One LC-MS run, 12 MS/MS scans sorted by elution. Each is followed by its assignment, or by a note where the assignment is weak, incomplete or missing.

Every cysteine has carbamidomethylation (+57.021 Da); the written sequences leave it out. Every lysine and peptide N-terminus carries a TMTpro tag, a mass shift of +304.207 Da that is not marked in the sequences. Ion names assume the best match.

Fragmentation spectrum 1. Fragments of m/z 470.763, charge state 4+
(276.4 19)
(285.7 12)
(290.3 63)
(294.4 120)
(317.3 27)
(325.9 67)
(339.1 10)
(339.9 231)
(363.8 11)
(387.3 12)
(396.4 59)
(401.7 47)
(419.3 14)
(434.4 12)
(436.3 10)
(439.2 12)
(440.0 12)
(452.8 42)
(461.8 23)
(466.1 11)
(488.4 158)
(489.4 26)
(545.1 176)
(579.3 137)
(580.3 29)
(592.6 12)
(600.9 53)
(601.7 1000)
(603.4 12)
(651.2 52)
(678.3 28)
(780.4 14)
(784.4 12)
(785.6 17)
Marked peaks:
y9++ 488.4
y10++ +L 545.1
y11++ +I 601.7
y12++ +V 651.2
b2+ +NC 579.3
b3+ +V 678.3
b3++ 339.9
b2+ isotope 580.3
Potential peptides:
1. NCVILPHIGSATHR with an M+1 precursor | very high
Monoisotopic mass: 1878.0219 Da | Neutral mass: 1879.023 Da (M+1 peak) | Order not shown by the fragments: N1-C2, P6-R14

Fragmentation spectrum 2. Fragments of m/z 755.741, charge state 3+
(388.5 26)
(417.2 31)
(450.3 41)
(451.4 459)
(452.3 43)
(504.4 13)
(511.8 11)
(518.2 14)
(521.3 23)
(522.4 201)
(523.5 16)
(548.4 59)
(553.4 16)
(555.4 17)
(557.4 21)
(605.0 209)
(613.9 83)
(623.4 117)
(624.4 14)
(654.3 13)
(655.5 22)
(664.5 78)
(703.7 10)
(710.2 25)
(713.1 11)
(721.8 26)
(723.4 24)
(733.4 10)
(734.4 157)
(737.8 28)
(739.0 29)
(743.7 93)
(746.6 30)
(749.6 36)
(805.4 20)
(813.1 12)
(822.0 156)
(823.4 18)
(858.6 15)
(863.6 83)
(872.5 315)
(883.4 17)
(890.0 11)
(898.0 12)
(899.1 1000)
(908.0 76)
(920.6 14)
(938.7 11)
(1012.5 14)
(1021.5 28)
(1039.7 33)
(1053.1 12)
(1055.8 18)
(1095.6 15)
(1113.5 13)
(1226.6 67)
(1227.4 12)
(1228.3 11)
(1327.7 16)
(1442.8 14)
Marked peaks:
y1+ +K 451.4
y2+ +A 522.4
y3+ +T 623.4
y7+ 1039.7
b7++ 557.4
b8+ +I 1226.6
b8++ 613.9
b9++ +T 664.5
b10+ +N[Deamidated] 1442.8
b10++ 721.8
b12++ +AE 822.0
b13++ +T 872.5
b14++ +A 908.0
y4-H2O+ 734.4
y7-H2O+ 1021.5
b7-H2O++ 548.4
b8-H2O++ 605.0
b9-H2O++ 655.5
b13-H2O++ 863.6
b14-H2O++ 899.1
y1+ isotope 452.3
y2+ isotope 523.5
y3+ isotope 624.4
Potential peptides:
1. TFTTQETITN[Deamidated]AETAK | very high
Monoisotopic mass: 2264.2033 Da | Neutral mass: 2264.201 Da | Order not shown by the fragments: T1-T7, A11-E12

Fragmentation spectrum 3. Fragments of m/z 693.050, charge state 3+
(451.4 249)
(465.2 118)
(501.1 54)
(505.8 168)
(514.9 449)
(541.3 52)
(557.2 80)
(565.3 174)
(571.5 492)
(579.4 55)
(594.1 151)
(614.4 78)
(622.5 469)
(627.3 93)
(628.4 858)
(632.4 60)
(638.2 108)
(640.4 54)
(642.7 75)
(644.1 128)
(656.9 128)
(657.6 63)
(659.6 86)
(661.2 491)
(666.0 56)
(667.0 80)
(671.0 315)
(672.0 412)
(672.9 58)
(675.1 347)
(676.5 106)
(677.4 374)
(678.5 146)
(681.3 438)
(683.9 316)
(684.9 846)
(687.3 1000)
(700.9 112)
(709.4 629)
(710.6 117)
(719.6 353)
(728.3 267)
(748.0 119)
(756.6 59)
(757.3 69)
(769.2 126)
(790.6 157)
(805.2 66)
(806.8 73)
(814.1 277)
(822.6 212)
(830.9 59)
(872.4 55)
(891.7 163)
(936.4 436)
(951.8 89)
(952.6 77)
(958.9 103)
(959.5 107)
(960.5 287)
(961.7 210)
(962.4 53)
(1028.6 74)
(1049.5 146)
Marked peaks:
y1+ +K 451.4
y3+ +GN 622.5
y4+ +S 709.4
y5+ +L 822.6
y8++ +HLN 594.1
y10++ +LT 700.9
b1+ +C 465.2
b3+ +PN[Deamidated] 677.4
b4+ +L 790.6
b6+ +TH 1028.6
b6++ 514.9
b7++ +L 571.5
b8++ +N 628.4
b9++ +L 684.9
b10++ +S 728.3
b12++ +GN 814.1
b6-H2O++ 505.8
b10-H2O++ 719.6
b11-H2O++ 748.0
b12-H2O++ 805.2
precursor-H2O+++ 687.3
b3+ isotope 678.5
y4+ isotope 710.6
Potential peptides:
1. CPN[Deamidated]LTHLNLSGNK | very high
Monoisotopic mass: 2076.1283 Da | Neutral mass: 2076.128 Da | Order not shown by the fragments: P2-N3, G11-N12

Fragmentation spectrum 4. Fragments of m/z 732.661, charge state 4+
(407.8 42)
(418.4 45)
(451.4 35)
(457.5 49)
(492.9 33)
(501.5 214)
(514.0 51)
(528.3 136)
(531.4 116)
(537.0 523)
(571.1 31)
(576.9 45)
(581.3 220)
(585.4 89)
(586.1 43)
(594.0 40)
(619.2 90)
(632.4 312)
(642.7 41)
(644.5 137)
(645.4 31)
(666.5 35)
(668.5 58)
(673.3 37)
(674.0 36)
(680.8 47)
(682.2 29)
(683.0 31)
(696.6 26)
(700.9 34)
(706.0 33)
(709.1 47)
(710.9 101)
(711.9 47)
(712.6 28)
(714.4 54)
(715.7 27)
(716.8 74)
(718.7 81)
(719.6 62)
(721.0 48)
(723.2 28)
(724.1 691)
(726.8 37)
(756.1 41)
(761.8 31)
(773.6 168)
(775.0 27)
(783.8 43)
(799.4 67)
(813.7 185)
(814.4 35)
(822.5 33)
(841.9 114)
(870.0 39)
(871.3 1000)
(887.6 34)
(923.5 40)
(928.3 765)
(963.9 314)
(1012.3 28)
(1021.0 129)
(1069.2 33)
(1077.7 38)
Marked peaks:
y14++ 709.1
y16++ +NL 822.5
y17++ +P 871.3
y17+++ 581.3
y18+++ +N 619.2
y19++ +A 963.9
y20++ +N 1021.0
y21++ +N 1077.7
b1+ +L 418.4
b2+ +L 531.4
b3+ +L 644.5
b4+ +E 773.6
b5+ +N 887.6
b6++ +N 501.5
b13++ 841.9
y16-H2O++ 813.7
y10++ or b7++ 537.0
y18++ or b15++ 928.3
b3+ isotope 645.4
Potential peptides:
1. LLLENNANPNLATTAGHTPLHIAAR with an M+1 precursor | very high
Monoisotopic mass: 2925.6109 Da | Neutral mass: 2926.615 Da (M+1 peak) | Order not shown by the fragments: N10-L11, A12-T13, T14-R25

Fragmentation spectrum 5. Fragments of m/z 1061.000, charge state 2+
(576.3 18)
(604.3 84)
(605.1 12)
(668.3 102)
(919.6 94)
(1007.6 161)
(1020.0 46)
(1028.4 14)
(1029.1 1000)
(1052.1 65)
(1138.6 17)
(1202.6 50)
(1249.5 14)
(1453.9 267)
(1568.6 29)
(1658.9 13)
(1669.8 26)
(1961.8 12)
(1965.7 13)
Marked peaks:
y4+ 576.3
y7+ +LTE 919.6
y13+ 1453.9
y14+ +N[Deamidated] 1568.6
y15+ +T 1669.8
b3+ +M[Oxidation]TN[Deamidated] 668.3
b9+ 1202.6
b13+ 1658.9
precursor-H2O++ 1052.1
Potential peptides:
1. M[Oxidation]TN[Deamidated]GFSGADLTEICQR | high
Monoisotopic mass: 2119.9839 Da | Neutral mass: 2119.985 Da | Order not shown by the fragments: G4-D9, L10-E12, C14-R16

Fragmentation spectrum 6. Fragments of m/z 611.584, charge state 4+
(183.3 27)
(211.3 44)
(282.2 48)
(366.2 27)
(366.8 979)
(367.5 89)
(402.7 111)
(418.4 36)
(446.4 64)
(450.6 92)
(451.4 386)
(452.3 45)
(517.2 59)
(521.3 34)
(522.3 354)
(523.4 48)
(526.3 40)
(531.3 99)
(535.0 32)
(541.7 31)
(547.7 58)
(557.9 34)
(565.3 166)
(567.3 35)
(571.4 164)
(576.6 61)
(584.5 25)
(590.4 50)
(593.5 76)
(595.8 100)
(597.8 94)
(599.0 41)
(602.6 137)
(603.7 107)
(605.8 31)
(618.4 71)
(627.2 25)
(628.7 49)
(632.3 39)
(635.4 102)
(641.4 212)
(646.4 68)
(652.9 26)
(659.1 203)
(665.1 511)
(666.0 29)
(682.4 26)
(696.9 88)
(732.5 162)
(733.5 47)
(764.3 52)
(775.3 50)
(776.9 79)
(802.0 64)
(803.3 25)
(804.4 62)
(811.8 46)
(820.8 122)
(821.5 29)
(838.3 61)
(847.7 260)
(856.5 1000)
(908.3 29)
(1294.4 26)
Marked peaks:
y1+ +K 451.4
y2+ +A 522.3
y3+ +L 635.4
y4+ +P 732.5
y4++ 366.8
y8++ 595.8
y9++ +T 646.4
y10++ +T 696.9
y11++ +C 776.9
b1+ +I 418.4
b2+ +I 531.3
b4++ +SN[Deamidated] 367.5
b5+ +A 804.4
b11++ 764.3
a3+ 590.4
b5++ or y5++ 402.7
b12++ or y12++ 820.8
b13-H2O++ or y13-NH3++ 847.7
y1+ isotope 452.3
y2+ isotope 523.4
Potential peptides:
1. IISN[Deamidated]ASCTTNCLAPLAK | very high
Monoisotopic mass: 2442.3108 Da | Neutral mass: 2442.307 Da | Order not shown by the fragments: S3-N4, N10-C11, L12-A13

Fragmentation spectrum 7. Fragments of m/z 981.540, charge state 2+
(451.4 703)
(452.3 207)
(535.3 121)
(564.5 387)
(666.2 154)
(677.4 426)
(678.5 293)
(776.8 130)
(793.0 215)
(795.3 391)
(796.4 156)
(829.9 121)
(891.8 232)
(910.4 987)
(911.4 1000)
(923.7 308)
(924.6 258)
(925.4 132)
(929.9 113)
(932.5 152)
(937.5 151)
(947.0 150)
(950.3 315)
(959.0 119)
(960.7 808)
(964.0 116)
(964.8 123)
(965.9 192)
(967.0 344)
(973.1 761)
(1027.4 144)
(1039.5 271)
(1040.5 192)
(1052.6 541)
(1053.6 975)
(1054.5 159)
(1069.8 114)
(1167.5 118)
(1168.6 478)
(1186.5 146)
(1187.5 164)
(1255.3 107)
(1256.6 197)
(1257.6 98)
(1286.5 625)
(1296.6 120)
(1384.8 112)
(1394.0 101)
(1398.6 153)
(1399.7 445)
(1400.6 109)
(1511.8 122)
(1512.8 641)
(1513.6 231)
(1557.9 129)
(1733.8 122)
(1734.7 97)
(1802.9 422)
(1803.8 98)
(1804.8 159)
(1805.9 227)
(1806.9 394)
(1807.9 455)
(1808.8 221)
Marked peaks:
y1+ +K 451.4
y2+ +I 564.5
y3+ +L 677.4
y4+ +V 776.8
y5+ +F 923.7
y6+ +E 1052.6
y7+ +N[Deamidated] 1167.5
y8+ +E 1296.6
b2+ +TE 535.3
b3+ +M 666.2
b4+ +E 795.3
b5+ +N[Deamidated] 910.4
b6+ +E 1039.5
b7+ +F 1186.5
b9+ +VL 1398.6
b10+ +I 1511.8
b7-H2O+ 1168.6
y1+ isotope 452.3
b4+ isotope 796.4
b6+ isotope 1040.5
Potential peptides:
1. TEMEN[Deamidated]EFVLIK | very high
Monoisotopic mass: 1961.0677 Da | Neutral mass: 1961.065 Da | Order not shown by the fragments: T1-E2

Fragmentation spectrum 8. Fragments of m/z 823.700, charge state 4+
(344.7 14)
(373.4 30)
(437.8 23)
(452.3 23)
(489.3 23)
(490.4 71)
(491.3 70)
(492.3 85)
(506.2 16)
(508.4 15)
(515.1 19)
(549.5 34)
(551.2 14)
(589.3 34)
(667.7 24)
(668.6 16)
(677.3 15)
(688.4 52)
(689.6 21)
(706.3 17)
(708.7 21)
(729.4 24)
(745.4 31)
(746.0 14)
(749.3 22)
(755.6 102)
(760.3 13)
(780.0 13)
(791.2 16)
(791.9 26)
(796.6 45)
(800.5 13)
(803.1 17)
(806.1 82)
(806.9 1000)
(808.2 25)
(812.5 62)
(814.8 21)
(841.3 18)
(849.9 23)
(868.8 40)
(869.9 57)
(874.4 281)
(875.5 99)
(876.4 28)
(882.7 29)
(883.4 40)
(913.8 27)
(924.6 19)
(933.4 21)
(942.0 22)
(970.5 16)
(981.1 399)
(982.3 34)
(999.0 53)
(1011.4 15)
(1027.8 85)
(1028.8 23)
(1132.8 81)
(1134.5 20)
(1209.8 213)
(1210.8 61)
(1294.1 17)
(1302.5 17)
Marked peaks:
y8++ 452.3
y10++ +PP 549.5
y17++ 869.9
y18++ +S 913.8
y19++ +G 942.0
y21++ +GG 999.0
y22++ +G 1027.8
y24++ +PL 1132.8
y24+++ 755.6
y26++ +PG 1209.8
y26+++ 806.9
b4+ 589.3
b5+ +V 688.4
b6+ +G 745.4
b7+ +E 874.4
b17++ 806.1
b5+ isotope 689.6
b7+ isotope 875.5
Potential peptides:
1. GGLGVGEPGPLGGGGSGGPQ[Deamidated]MGLPPPPPALRPR | low
2. GGLGVGEPGPLGGGGSGGPQMGLPPPPPALRPR with an M+1 precursor | very low
Deamidation and a 13C precursor both add about 1 Da.
Neutral mass: 3290.771 Da

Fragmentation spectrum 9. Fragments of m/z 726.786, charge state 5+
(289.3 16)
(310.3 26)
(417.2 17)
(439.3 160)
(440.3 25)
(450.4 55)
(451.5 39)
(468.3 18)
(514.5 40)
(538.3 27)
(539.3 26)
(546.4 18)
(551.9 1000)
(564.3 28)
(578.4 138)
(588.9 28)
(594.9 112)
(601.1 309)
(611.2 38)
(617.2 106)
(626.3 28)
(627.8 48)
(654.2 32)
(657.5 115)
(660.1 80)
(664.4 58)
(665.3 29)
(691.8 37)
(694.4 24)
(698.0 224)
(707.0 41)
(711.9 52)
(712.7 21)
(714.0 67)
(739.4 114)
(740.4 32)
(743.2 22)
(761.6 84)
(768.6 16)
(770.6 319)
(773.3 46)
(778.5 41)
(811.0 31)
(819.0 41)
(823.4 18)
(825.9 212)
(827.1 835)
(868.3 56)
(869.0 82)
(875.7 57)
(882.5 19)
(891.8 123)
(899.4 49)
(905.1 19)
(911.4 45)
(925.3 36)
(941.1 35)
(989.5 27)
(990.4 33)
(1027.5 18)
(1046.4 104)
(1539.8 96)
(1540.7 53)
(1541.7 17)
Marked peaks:
y2+ +LK 564.3
y8++ 601.1
y9++ +L 657.5
y10++ +I 714.0
y11++ +E 778.5
y12++ +P 827.1
y13++ +E 891.8
y13+++ 594.9
y14++ +V 941.1
y16++ +PI 1046.4
y16+++ 698.0
y20+++ 825.9
b1+ +Y 468.3
b3+ +AS 626.3
b4+ +I 739.4
b5+ +C 899.4
b6+ +Q 1027.5
b7++ +Q 578.4
b11+ 1539.8
b11++ 770.6
b13++ +PI 875.7
b4+ isotope 740.4
b11+ isotope 1540.7
Potential peptides:
1. YASICQQN[Deamidated]GIVPIVEPEILPDGDHDLK | high
Monoisotopic mass: 3628.8944 Da | Neutral mass: 3628.894 Da | Order not shown by the fragments: A2-S3, N8-V11, P12-I13, P20-D25, L26-K27

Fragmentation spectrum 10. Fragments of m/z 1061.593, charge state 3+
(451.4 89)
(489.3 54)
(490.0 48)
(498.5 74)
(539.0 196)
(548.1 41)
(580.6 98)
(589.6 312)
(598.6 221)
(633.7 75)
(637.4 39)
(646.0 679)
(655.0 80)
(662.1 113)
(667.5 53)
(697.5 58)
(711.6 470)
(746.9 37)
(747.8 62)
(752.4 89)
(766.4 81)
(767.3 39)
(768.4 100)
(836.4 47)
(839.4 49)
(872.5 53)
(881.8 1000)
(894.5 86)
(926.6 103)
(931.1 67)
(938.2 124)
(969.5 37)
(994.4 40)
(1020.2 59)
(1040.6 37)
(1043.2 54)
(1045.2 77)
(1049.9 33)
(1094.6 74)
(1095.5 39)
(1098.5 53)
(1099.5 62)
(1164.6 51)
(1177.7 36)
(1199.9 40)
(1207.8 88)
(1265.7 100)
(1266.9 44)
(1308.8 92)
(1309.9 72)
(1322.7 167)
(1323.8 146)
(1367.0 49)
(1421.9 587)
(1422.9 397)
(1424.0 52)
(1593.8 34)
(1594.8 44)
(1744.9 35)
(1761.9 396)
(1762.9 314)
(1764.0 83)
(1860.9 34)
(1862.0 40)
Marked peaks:
y1+ +K 451.4
y3+ +VM[Oxidation] 697.5
y4+ +A 768.4
y5+ +A 839.4
y6+ +S 926.6
y9+ +PEI 1265.7
y10+ +G 1322.7
y10++ 662.1
y12++ +GI 746.9
y15+ +PGD 1761.9
y15++ 881.8
y16++ +I 938.2
y17++ +L 994.4
y18++ +T 1045.2
b4+ 667.5
b5+ +V 766.4
b6+ +Q 894.5
b10+ 1308.8
b11+ +I 1421.9
b11++ 711.6
b16+ 1860.9
b16++ 931.1
y2-H2O+ 580.6
y15-NH3+ 1744.9
y15-H2O++ 872.5
b9-H2O+ 1177.7
y2+ or b9++ 598.6
b5+ isotope 767.3
y9+ isotope 1266.9
b10+ isotope 1309.9
y10+ isotope 1323.8
b11+ isotope 1422.9
y15+ isotope 1762.9
b16+ isotope 1862.0
Potential peptides:
1. FTGGVQTVTLIPGDGIGPEISAAVM[Oxidation]K | very high
Monoisotopic mass: 3181.7554 Da | Neutral mass: 3181.757 Da | Cleavage: one end was not made by the enzyme | Order not shown by the fragments: F1-G4, T7-V8, P12-D14, G15-I16, P18-I20, V24-M25

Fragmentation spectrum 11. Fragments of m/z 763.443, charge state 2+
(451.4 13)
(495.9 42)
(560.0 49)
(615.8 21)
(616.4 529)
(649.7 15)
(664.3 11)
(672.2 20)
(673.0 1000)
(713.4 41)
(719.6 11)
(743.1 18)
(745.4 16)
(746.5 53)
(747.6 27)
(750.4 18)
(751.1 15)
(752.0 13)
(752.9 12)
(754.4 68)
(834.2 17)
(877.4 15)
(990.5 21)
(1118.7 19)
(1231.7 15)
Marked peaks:
b8+ 1118.7
b9+ +L 1231.7
precursor-H2O++ 754.4
Potential peptides:
1. TLAESALQLLY | high
Monoisotopic mass: 1524.8724 Da | Neutral mass: 1524.871 Da | Cleavage: one end was not made by the enzyme | Order not shown by the fragments: T1-Q8, L10-Y11

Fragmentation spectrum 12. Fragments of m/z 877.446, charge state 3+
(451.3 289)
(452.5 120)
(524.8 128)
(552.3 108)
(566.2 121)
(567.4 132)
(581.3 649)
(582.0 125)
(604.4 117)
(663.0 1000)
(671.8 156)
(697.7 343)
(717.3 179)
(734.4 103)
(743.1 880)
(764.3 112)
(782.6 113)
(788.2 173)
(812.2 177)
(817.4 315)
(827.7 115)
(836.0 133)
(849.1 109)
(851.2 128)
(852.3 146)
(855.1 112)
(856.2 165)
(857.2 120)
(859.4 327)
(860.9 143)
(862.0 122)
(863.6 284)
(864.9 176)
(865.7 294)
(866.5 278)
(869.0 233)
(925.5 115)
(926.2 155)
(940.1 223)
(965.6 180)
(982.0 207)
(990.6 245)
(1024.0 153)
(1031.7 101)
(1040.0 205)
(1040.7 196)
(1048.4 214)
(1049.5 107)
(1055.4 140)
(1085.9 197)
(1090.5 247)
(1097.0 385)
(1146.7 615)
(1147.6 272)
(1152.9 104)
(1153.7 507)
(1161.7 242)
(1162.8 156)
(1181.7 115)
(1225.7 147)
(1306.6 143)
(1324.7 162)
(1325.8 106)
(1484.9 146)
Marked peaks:
y5+ 552.3
y11+ 1146.7
y12+ +C 1306.6
b3+ +EGI 604.4
b4+ +L 717.3
b7+ +SDE 1048.4
b8+ +I 1161.7
b8++ 581.3
b9+ +Y 1324.7
b9++ 663.0
b10+ +C 1484.9
b10++ 743.1
b15++ 990.6
b16++ +V 1040.0
b17++ +L 1097.0
b19++ +LG 1181.7
b11-H2O++ 782.6
y11+ isotope 1147.6
b8+ isotope 1162.8
b9+ isotope 1325.8
Potential peptides:
1. EGILSDEIYCPPETAVLLGSY | high
Monoisotopic mass: 2629.3158 Da | Neutral mass: 2629.316 Da | Cleavage: one end was not made by the enzyme | Order not shown by the fragments: E1-I3, S5-E7, P11-A15, L18-G19, S20-Y21

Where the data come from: Sample source (organism): Homo sapiens. Sample details: material: cultured cells; health: pancreatic ductal adenocarcinoma (KRAS mutant); extract: total peptides (global proteome); multiplexed conditions: SCH772984 1 uM vs vehicle (DMSO), 1 h and 24 h; fraction: 15. Proteins were cut into peptides with trypsin. Measured on Orbitrap Fusion Lumos (CID). Fragment m/z values are accurate only to about 0.5.